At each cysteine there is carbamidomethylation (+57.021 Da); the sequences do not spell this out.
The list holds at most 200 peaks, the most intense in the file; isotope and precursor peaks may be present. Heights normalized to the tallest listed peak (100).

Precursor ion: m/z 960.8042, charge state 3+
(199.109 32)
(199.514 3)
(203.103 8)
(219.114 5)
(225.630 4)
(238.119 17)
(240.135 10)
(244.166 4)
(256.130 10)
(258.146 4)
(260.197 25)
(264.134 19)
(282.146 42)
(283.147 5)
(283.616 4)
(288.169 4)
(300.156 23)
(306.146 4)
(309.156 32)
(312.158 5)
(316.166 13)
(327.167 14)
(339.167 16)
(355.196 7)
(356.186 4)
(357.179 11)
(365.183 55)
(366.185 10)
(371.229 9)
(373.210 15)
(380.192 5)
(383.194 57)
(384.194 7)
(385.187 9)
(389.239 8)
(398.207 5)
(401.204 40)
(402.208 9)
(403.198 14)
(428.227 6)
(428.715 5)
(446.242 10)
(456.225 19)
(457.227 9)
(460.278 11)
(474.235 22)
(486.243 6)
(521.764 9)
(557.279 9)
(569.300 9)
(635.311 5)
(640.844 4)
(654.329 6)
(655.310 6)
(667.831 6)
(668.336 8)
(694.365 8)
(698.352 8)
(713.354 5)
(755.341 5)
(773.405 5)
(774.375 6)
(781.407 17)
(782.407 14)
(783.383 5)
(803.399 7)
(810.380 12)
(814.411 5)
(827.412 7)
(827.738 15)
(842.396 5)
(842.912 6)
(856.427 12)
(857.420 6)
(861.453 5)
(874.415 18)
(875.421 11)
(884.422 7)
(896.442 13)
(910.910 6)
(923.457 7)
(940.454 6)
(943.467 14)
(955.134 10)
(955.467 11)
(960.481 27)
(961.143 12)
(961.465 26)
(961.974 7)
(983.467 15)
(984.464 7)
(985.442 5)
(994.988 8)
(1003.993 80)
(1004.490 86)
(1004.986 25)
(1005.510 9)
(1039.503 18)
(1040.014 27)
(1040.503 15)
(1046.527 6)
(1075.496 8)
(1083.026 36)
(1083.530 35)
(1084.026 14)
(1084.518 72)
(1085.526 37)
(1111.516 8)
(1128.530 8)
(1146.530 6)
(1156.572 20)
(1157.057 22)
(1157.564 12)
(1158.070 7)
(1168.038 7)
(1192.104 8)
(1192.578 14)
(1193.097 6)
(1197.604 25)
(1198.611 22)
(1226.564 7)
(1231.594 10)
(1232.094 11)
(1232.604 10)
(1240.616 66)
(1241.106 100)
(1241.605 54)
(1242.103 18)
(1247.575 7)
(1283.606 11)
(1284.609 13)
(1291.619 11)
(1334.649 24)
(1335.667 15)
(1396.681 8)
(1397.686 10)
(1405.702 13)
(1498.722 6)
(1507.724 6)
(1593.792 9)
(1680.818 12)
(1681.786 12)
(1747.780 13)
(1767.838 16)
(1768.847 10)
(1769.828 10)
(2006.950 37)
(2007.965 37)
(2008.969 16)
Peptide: TPTTPAFSAPAASSSTAHITSDSSFAEIK
Confidence: firm, 99%
Modifications: none
Chemical formula: C125H194N32O46
Calculated monoisotopic mass: 2879.3825 Da
Precursor error: +2.9 ppm
Explained intensity: 59%
Source protein: Coronin (FUG_LOCUS122050, A0A4U9FBQ7)
Protein positions: 527-555
Peak labels: 199.109 = b2; 203.103 = internal TT; 219.114 = internal AF; 238.119 = internal SAP-H2O; 240.135 = internal APA; 256.130 = internal SAP; 260.197 = y2; 282.146 = b3-H2O; 283.147 = b3-H2O 13C; 300.156 = b3; 306.146 = internal AFS; 316.166 = internal PAF; 327.167 = internal SAPA; 371.229 = y3-H2O; 373.210 = a4; 383.194 = b4-H2O; 384.194 = b4-H2O 13C; 389.239 = y3; 401.204 = b4; 402.208 = b4 13C; 403.198 = internal PAFS; 460.278 = y4; 474.235 = internal PAFSA; 569.300 = b6; 667.831 = y12++; 668.336 = y12++ 13C; 694.365 = y6; 698.352 = b7-H2O; 781.407 = y7; 782.407 = y7 13C; 803.399 = b8; 842.396 = b18++; 856.427 = b9-H2O; 874.415 = b9; 875.421 = b9 13C; 884.422 = y17++; 896.442 = y8; 940.454 = b20-H2O++; 955.134 = parent-NH3+++; 955.467 = parent-NH3+++ 13C; 983.467 = y9; 984.464 = y9 13C; 994.988 = y20-H2O++; 1003.993 = y20++; 1004.490 = y20++ 13C; 1004.986 = y20++ 13C2; 1039.503 = y21++; 1083.026 = y22++; 1083.530 = y22++ 13C; 1084.026 = y22++ 13C2; 1084.518 = y10; 1085.526 = y10 13C; 1128.530 = b24-H2O++; 1156.572 = y23++; 1197.604 = y11; 1198.611 = y11 13C; 1231.594 = y25-H2O++; 1232.094 = y25-H2O++ 13C; 1232.604 = y25-H2O++ 13C2; 1240.616 = y25++; 1334.649 = y12; 1405.702 = y13; 1593.792 = y15; 1680.818 = y16; 1767.838 = y17; 1768.847 = y17 13C; 2006.950 = y20; 2007.965 = y20 13C; 2008.969 = y20 13C2

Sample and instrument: Sample species: Fusarium graminearum. Experimental condition: extract: stress granule-enriched fraction. The peptides result from digestion with trypsin. The instrument in this experiment was Q Exactive.